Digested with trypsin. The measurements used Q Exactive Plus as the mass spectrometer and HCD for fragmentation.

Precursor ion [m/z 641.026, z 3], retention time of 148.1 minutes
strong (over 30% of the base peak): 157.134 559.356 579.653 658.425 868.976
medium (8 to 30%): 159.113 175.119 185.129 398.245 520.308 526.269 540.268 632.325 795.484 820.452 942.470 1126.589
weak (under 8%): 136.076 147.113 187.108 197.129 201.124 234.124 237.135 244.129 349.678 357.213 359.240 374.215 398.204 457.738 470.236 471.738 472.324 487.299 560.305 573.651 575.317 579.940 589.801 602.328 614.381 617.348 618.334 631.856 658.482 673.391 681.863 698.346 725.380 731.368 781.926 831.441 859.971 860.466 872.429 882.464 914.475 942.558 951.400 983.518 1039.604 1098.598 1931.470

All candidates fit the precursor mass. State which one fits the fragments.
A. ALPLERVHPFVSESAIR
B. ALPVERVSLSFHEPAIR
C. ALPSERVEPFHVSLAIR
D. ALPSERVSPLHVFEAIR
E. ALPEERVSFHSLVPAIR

Candidate C, ALPSERVEPFHVSLAIR. Tally of matched b and y ions: 7 for A, 6 for B, 19 for C, 6 for D and 10 for E.

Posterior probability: 0.99
Annotation: a2 at 157.13; internal-VS-CO at 159.11; y1 at 175.12; b2 at 185.13; internal-VS at 187.11; internal-SL at 201.12; internal-HV at 237.14; y3 at 359.24; y7 2+ at 398.25; internal-PSER at 470.24; y4 at 472.32; y9 2+ at 520.31; y5 at 559.36; y15 3+ at 579.65; y16 3+ at 617.35; b11 2+ at 632.33; y6 at 658.43; b12 2+ at 681.86; internal-PSERVE at 698.35; b13 2+ at 725.38; b14 2+ at 781.93; y7 at 795.48; y14 2+ at 820.45; y15-H2O 2+ at 859.97; y15-NH3 2+ at 860.47; y15 2+ at 868.98; b8 at 882.46; y8 at 942.56; y9 at 1039.60; a10 at 1098.60; b10 at 1126.59